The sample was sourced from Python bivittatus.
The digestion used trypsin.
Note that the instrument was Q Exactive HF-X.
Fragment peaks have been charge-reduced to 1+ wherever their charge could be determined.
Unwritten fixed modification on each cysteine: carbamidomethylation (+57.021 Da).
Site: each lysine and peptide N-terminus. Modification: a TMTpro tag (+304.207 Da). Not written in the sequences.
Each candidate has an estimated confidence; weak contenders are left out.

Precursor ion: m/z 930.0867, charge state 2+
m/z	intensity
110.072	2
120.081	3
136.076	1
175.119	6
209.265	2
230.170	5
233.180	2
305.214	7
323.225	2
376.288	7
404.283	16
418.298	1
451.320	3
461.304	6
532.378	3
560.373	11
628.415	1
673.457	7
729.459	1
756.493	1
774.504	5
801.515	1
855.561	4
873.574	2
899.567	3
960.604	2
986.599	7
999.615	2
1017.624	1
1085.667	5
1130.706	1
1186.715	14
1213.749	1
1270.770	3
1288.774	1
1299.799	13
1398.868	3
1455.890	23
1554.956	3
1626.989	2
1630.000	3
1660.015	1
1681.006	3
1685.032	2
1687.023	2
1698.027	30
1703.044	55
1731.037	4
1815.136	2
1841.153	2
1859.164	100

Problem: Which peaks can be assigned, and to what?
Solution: 175.12 is y1, 305.21 is intact tag, 376.29 is a1, 404.28 is b1, 461.30 is b2, 532.38 is a3, 560.37 is b3, 628.42 is y6, 673.46 is b4, 729.46 is y7, 756.49 is b5-18, 774.50 is b5, 855.56 is b6-18, 873.57 is b6, 899.57 is y9, 960.60 is b7, 986.60 is y10, 999.62 is b8-18, 1017.62 is b8, 1085.67 is y11, 1130.71 is b9, 1186.72 is y12, 1213.75 is b10-18, 1270.77 is b11-18, 1288.77 is b11, 1299.80 is y13, 1398.87 is y14, 1455.89 is y15, 1859.16 is precursor

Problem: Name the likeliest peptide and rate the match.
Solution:
1. VGVITVSGLTGIVLAR, firm

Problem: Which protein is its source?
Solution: MICOS complex subunit (APOOL, A0A9F2R287), residues 114 to 129.

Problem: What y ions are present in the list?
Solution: y1, y6, y7, y9, y10, y11, y12, y13, y14 and y15.